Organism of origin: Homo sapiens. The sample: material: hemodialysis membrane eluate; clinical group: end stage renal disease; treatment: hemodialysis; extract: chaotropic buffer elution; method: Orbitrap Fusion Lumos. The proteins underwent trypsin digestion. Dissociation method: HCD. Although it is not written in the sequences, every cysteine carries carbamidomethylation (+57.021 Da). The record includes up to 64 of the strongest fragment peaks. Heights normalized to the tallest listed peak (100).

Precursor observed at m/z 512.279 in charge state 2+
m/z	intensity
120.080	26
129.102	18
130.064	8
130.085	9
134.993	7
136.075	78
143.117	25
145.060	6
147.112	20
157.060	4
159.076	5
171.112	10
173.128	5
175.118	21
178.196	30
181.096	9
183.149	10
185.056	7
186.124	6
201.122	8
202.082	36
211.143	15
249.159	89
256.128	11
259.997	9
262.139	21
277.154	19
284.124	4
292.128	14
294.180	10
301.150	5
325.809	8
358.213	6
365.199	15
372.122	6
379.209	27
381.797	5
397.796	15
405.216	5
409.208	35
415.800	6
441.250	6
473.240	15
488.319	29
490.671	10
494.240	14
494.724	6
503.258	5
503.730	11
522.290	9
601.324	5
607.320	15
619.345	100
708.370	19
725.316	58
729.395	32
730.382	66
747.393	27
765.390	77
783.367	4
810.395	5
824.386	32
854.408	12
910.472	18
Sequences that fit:
* LYQPLFDK: 99%
Elemental formula: C50H74N10O13; Calculated mass: 1022.5437 Da; Explained intensity: 52%; Termini: one end was not made by the enzyme
Assignments:
| m/z | ion |
|---|---|
| 120.080 | immonium F |
| 129.102 | y1-18 |
| 130.085 | y1-17 |
| 136.075 | immonium Y |
| 147.112 | y1 |
| 183.149 | int. PL-28 |
| 211.143 | int. PL |
| 249.159 | a2 |
| 262.139 | y2 |
| 277.154 | b2 |
| 292.128 | int. YQ |
| 358.213 | int. PLF |
| 365.199 | y6-18^2+ |
| 405.216 | b3 |
| 409.208 | y3 |
| 473.240 | int. PLFD |
| 522.290 | y4 |
| 601.324 | y5-18 |
| 619.345 | y5 |
| 729.395 | y6-18 |
| 730.382 | y6-17 |
| 747.393 | y6 |
| 910.472 | y7 |